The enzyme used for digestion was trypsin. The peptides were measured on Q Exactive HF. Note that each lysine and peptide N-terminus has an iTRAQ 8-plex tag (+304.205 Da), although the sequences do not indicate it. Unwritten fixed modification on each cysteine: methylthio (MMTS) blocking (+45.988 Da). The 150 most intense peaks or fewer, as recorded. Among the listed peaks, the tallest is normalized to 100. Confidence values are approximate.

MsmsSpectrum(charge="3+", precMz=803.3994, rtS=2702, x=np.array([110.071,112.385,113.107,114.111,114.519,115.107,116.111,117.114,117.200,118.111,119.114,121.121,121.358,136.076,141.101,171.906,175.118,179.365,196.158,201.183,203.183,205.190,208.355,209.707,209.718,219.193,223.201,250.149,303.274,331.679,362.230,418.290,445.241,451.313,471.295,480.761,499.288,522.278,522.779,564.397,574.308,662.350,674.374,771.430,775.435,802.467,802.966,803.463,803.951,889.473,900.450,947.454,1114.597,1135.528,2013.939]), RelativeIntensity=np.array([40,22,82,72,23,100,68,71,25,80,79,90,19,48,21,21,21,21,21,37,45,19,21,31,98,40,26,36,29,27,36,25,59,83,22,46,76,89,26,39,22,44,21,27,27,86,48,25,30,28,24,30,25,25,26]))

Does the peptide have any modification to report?
Yes, namely oxidation on M14.

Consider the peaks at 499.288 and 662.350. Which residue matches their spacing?
They sit 163.062 apart, and that matches tyrosine (Y) (residue mass 163.063).

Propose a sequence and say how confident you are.
GHYLNATAGTCEEM(+15.99)IK
Certainty: 99%

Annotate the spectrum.
115.107: reporter, 121.121: reporter, 522.278: b7-H2O²⁺, 451.313: y1, 113.107: reporter, 118.111: reporter, 119.114: reporter, 499.288: b2, 114.111: reporter, 117.114: reporter, 116.111: reporter, 445.241: b5²⁺, 136.076: Imm-Y, 480.761: b6²⁺, 662.350: b3, 110.071: Imm-H, 564.397: y2, 362.230: b1, 250.149: b2²⁺, 889.473: b5, 775.435: b4, 331.679: b3²⁺, 522.779: b7-H2O²⁺ 13C, 1114.597: b8-H2O, 471.295: a2

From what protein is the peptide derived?
Ribulose bisphosphate carboxylase large chain (rbcL, P11383), residues 237 to 252 (other genes whose proteins hold it: 6).

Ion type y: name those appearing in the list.
y1 and y2.

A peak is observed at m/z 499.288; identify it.
The peak at m/z 499.288 belongs to b2, i.e. the first 2 residues (GH), charge 1+.

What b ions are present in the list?
b1, b2, b3, b4, b5 and b6.